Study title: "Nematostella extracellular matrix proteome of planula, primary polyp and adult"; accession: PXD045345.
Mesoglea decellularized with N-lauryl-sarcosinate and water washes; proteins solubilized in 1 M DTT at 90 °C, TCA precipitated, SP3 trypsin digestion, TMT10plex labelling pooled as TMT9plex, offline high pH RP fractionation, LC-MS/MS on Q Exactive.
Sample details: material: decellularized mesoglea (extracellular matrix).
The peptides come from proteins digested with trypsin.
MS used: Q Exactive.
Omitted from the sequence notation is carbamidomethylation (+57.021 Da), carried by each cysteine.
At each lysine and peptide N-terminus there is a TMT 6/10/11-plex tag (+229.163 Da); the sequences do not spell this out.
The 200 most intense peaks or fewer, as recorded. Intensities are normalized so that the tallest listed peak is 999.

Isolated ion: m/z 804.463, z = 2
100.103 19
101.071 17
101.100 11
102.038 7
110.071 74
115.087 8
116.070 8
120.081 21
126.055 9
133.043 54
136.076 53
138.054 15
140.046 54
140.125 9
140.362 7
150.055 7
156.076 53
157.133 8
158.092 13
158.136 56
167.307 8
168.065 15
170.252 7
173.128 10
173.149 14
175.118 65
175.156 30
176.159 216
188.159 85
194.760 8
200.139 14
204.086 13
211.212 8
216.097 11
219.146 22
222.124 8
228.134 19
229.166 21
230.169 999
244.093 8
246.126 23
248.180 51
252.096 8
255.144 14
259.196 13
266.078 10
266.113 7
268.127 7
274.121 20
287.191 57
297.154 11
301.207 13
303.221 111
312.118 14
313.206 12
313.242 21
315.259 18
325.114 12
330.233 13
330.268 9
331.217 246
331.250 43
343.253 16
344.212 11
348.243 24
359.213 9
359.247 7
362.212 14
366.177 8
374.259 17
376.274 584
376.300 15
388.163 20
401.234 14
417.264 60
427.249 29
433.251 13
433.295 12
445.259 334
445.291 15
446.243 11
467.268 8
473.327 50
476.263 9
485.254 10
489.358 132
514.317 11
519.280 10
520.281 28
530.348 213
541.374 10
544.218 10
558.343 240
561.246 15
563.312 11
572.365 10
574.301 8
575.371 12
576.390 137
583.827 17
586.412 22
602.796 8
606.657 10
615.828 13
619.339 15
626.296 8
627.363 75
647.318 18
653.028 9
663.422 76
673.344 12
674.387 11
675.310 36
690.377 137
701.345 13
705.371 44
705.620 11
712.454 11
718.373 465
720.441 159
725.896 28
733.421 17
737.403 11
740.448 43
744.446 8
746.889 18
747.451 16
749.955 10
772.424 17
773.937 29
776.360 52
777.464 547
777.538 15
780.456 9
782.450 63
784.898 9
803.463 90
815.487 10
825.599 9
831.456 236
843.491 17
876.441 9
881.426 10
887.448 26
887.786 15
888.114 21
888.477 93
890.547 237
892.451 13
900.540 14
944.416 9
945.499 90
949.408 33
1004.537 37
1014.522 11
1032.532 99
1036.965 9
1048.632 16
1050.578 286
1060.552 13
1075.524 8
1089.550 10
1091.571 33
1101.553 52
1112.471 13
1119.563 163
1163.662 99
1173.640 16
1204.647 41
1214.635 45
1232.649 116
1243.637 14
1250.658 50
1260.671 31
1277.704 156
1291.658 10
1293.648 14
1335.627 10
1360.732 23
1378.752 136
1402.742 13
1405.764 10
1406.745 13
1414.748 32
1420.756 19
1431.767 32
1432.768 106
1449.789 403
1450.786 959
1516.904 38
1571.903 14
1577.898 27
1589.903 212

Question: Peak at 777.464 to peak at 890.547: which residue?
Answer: The spacing comes out at 113.083. That corresponds to leucine or isoleucine (L/I), residue mass 113.084.

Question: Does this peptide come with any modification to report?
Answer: Negative.

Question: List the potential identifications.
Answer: TNLCIGGSSIK
Match confidence: 99%

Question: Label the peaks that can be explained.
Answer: y1 (376.274), y2 (489.358), y3 (576.390), y4 (663.422), y5 (720.441), y6 (777.464), y7 (890.547), y8 (1050.578), y9 (1163.662), y10 (1277.704), b1 (331.217), b2 (445.259), b3 (558.343), b4 (718.373), b5 (831.456), b6 (888.477), b7 (945.499), b8 (1032.532), b9 (1119.563), b10 (1232.649), y1-NH3 (359.247), y10-NH3 (1260.671), b2-H2O (427.249), b4-NH3 (701.345), b8-H2O (1014.522), b9-H2O (1101.553), b10-H2O (1214.635), a1 (303.221), a2 (417.264), a3 (530.348), a4 (690.377), a5 (803.463), a8 (1004.537), a9 (1091.571), a10 (1204.647), int. NL-CO (200.139), int. NL (228.134), int. LC-CO (246.126), int. LC (274.121), int. NLC (388.163), C(cam) immonium (133.043), intact tag (230.169)